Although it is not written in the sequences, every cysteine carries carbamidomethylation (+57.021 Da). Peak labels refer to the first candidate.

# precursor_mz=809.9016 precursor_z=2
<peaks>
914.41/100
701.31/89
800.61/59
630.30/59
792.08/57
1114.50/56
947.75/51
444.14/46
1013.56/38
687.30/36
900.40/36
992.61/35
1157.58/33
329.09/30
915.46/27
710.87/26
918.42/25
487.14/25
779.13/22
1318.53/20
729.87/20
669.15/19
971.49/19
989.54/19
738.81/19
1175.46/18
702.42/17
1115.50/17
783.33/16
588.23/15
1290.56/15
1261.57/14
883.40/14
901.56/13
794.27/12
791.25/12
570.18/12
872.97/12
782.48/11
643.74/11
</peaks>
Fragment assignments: 329.09: y3 +GPR, 444.14: y4 +N(deam), 630.30: y5 +W, 701.31: y6 +A, 914.41: y8 +NV, 1013.56: y9 +V, 1114.50: y10 +T, 1261.57: y11 +F, 1318.53: y12 +G, 738.81: y14++ +GT, 918.42: b10, 989.54: b11 +A, 1175.46: b12 +W, 1290.56: b13 +N(deam), 783.33: y7-NH3, 729.87: y14-H2O++, 487.14: b6-H2O, 588.23: b7-H2O, 687.30: b8-H2O, 900.40: b10-H2O, 971.49: b11-H2O, 1157.58: b12-H2O, 800.61: precursor-H2O++, 702.42: y6 13C, 901.56: b10-H2O 13C, 915.46: y8 13C, 1115.50: y10 13C
Leading candidate: AAGTGFTVNVAWN(deam)GPR (confidence 99%)
Modified residues: deamidation on N13
Formula: C72H107N21O22
Monoisotopic mass: 1617.7900 Da
From protein: Protein deacetylase HDAC6 (HDAC6, Q9UBN7)
Location: 694-709
Residues whose order the peaks leave open: G3-T4, N9-V10, G14-R16

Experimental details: Taxonomy: Homo sapiens. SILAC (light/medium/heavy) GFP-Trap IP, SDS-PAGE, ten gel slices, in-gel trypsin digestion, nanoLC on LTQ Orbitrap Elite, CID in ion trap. Conditions of this sample: strain: Flp-In T-REx 293; material: cells; time: 3 h induction. Cleaved with trypsin. The mass spectrometer used for acquisition was LTQ Orbitrap Elite. Fragment tolerance: 0.5 m/z.